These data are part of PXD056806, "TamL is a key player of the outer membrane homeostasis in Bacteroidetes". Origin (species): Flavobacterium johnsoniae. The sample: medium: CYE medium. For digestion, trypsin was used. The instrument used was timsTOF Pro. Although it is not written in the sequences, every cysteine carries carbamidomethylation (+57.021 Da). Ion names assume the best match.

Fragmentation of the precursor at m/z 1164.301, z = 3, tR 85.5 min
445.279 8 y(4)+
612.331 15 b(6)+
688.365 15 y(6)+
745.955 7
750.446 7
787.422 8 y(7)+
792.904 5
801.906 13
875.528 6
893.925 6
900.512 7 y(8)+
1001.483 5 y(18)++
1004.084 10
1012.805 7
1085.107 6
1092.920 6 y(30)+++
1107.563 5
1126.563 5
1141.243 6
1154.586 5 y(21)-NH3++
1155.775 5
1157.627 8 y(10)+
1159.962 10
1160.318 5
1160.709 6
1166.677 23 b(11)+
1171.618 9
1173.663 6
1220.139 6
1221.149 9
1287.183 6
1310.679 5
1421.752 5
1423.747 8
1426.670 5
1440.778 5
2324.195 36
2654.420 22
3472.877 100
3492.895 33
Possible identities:
* TLPSNVLINTIPLISSLNNPTMQEIVNELNAK, strong
Mods: none
Cleavages seen: 9 of 31
From protein: Phosphate acetyltransferase (SAMN05444388_10446, A0A1M5M4L0)
Location: 192-223
Taxon: Flavobacterium johnsoniae
Measured neutral mass: 3489.881 Da
Residues whose order the peaks leave open: T1-L2, P3-V6, L7-I11, P12-I14, S15-M22, Q23-E24, N27-E28, L29-K32